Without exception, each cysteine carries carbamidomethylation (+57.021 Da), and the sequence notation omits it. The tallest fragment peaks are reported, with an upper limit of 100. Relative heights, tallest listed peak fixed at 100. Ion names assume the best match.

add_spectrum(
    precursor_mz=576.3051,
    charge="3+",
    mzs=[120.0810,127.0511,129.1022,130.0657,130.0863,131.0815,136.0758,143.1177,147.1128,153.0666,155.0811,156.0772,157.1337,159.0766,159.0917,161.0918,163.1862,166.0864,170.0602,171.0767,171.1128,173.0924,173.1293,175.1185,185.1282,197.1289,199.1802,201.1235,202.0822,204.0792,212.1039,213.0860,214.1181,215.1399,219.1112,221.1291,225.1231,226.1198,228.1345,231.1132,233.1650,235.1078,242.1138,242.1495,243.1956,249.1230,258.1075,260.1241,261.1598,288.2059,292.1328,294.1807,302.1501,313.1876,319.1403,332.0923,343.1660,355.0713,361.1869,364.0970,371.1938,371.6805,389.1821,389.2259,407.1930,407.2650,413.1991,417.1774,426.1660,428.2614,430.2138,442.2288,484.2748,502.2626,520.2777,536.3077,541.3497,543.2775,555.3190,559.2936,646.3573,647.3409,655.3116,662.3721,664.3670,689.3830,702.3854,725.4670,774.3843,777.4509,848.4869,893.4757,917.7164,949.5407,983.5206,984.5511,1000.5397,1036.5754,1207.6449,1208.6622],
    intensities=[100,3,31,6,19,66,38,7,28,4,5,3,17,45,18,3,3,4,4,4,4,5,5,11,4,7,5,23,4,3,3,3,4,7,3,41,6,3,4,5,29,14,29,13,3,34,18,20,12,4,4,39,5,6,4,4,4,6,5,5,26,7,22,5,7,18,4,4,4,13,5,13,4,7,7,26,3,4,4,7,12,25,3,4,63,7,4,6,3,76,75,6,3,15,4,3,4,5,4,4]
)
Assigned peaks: immonium F (120.0810), y1-H2O (129.1022), y1-NH3 (130.0863), a2 (131.0815), int(IG-CO) (143.1177), y1 (147.1128), int(AT-H2O) (155.0811), int(AI-CO) (157.1337), b2 (159.0766), int(IG) (171.1128), int(AT) (173.0924), int(AI) (185.1282), int(NS) (202.0822), int(TF-CO) (221.1291), int(TF-H2O) (231.1132), int(FI-CO) (233.1650), b3-H2O (242.1138), int(IQ) (242.1495), int(TF) (249.1230), int(QE) (258.1075), b3 (260.1241), int(FI) (261.1598), y2 (294.1807), int(AIQ) (313.1876), int(IQE) (371.1938), b4-H2O (389.1821), y6++ (389.2259), b4 (407.1930), y3 (407.2650), int(AIQE) (442.2288), int(IQEL) (484.2748), b5-H2O (502.2626), b5 (520.2777), y4 (536.3077), b6-H2O (559.2936), y5-H2O (646.3573), y5-NH3 (647.3409), y5 (664.3670), y6 (777.4509), y7 (848.4869), y8 (949.5407), y9 (1036.5754)
Peptide matches:
- SATFIGNSTAIQELFK: 99%
Molecular formula: C78H123N19O25
Termini: one end was not made by the enzyme
Residues whose order the peaks leave open: S1-A2, G6-N7

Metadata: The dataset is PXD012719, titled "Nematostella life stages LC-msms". Source organism: Nematostella vectensis. For digestion, trypsin was used. The measurements were made on Q Exactive. These are deconvoluted peaks, so an ion of higher charge, the precursor included, can appear at its 1+ m/z.